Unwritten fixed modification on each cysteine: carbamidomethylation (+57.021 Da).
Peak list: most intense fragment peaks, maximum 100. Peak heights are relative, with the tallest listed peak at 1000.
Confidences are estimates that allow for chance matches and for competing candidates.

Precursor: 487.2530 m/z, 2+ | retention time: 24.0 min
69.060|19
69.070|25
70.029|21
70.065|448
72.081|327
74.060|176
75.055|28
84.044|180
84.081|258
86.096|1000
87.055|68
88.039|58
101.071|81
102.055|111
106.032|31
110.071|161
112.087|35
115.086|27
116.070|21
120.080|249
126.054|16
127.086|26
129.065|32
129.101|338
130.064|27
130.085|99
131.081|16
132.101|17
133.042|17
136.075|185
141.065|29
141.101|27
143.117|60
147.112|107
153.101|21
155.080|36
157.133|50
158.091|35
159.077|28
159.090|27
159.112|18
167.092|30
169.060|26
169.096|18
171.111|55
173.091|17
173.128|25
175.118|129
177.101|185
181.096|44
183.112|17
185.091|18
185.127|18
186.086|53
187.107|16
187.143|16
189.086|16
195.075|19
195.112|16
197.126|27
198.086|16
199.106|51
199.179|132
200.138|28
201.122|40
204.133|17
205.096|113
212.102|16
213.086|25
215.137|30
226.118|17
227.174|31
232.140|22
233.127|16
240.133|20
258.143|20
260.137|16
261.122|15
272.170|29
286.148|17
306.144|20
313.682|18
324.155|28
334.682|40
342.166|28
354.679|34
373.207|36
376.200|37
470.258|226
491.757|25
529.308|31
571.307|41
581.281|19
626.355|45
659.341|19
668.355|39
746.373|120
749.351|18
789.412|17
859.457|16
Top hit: GFTPTPPEK [confident]
Molecular formula: C45H68N10O14
Calculated mass: 972.4916 Da
Error: -0.2 ppm
Cleavages seen: 6 of 8
Species: Phaeodactylum tricornutum
Residues the ladder does not order: G1-F2, P7-E8
Peak labels:
mz,ion
70.065,P immonium
74.060,T immonium
84.044,E-H2O immonium
84.081,K-NH3 immonium
102.055,E immonium
120.080,F immonium
129.101,y1-H2O
130.085,y1-NH3
147.112,y1
177.101,a2
205.096,b2
258.143,y2-H2O
306.144,b3
324.155,int. PPE
334.682,y6++
373.207,y3
376.200,y7-H2O++
470.258,y4
571.307,y5
668.355,y6

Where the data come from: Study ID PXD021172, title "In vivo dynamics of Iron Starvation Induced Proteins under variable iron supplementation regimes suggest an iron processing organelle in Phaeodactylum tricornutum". Biological source: Phaeodactylum tricornutum. Conditions of this sample: material: cells. Digestion protease: trypsin. Instrument for these spectra: Q Exactive Plus.